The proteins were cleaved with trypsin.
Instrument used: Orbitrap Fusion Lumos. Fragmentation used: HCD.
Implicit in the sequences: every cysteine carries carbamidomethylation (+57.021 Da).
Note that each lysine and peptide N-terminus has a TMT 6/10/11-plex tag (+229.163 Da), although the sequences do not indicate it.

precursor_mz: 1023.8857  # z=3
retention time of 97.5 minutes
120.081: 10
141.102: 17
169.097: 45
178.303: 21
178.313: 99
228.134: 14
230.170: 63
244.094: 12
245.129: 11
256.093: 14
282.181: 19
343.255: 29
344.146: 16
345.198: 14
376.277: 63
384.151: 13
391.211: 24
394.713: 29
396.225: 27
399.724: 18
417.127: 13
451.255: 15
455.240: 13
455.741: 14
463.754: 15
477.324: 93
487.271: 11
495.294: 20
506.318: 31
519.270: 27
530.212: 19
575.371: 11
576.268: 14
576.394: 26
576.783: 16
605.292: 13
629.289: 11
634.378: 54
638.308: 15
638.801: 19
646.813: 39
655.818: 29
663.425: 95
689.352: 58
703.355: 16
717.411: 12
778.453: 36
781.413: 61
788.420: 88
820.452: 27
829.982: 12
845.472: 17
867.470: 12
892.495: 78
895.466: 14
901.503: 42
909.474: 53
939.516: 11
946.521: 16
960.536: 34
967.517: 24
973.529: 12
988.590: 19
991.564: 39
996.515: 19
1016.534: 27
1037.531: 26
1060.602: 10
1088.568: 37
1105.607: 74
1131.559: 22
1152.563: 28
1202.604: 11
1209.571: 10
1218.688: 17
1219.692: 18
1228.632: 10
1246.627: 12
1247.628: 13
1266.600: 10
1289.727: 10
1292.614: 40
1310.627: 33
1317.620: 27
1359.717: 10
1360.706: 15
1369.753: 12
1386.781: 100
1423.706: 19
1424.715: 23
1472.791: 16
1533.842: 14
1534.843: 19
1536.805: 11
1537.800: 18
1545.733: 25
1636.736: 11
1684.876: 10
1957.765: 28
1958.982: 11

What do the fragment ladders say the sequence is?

With m/z 1023.8857 and charge 3+, the precursor has a neutral mass of 3068.635 Da.

In the y series, reading runs from the C-terminus and begins at water plus a proton (19.018):
y1 376.277: +357.259 = K(+229.16)
y2 477.324: +101.047 = T
y3 576.394: +99.070 = V
y4 663.425: +87.031 = S
y5 778.453: +115.028 = D
y6 892.495: +114.042 = N
y7 991.564: +99.069 = V
y8 1105.607: +114.043 = N
y9 1218.688: +113.081 = L/I
y10 1289.727: +71.039 = A
y11 1386.781: +97.054 = P
y12 1533.842: +147.061 = F
From the final y ion to the whole peptide (MH+): 1535.80 = a gap of unknown composition

b ladder from the N-terminus, baseline proton = 1.007:
b1 343.255: +342.248 = L/I with the terminal +229.16
b2 506.318: +163.063 = Y
b3 634.378: +128.060 = Q
b4 781.413: +147.035 = M(+15.99)
b5 909.474: +128.061 = Q
b6 1037.531: +128.057 = Q
b7 1152.563: +115.032 = tentatively D
b8 1209.571: +57.008 = G
b9 1310.627: +101.056 = T
b10 1423.706: +113.079 = L/I
b11 1536.805: +113.099 = L/I

The steps fix LYQM[Oxidation]QQ<115.032>GTLLFPALNVNDSVTK, where a mass stands for residues that they leave open. Read L as L or I.

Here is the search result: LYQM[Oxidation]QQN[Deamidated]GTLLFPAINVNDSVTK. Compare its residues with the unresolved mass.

Gap 115.032 -> N[Deamidated] (115.027)
Calculated mass 3068.626 Da; observed 3068.635 Da.

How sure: 99%
Peak labels:
mz,ion
120.081,immonium F
141.102,internal PA-CO
169.097,internal PA
228.134,internal IN
230.170,cleaved tag
244.094,internal QN[Deamidated]
245.129,internal FP
282.181,internal PAI
343.255,b1+
376.277,y1+
396.225,internal PAIN
477.324,y2+
495.294,internal PAINV
506.318,b2+
576.394,y3+
634.378,b3+
663.425,y4+
717.411,b4-CH4SO+
778.453,y5+
781.413,b4+
845.472,b5-CH4SO+
892.495,y6+
909.474,b5+
973.529,b6-CH4SO+
991.564,y7+
1037.531,b6+
1105.607,y8+
1152.563,b7+
1209.571,b8+
1218.688,y9+
1219.692,y9+ M+1
1246.627,b9-CH4SO+
1247.628,b9-CH4SO+ M+1
1289.727,y10+
1292.614,b9-H2O+
1310.627,b9+
1359.717,b10-CH4SO+
1369.753,y11-NH3+
1386.781,y11+
1423.706,b10+
1424.715,b10+ M+1
1472.791,b11-CH4SO+
1533.842,y12+
1534.843,y12+ M+1
1536.805,b11+
1537.800,b11+ M+1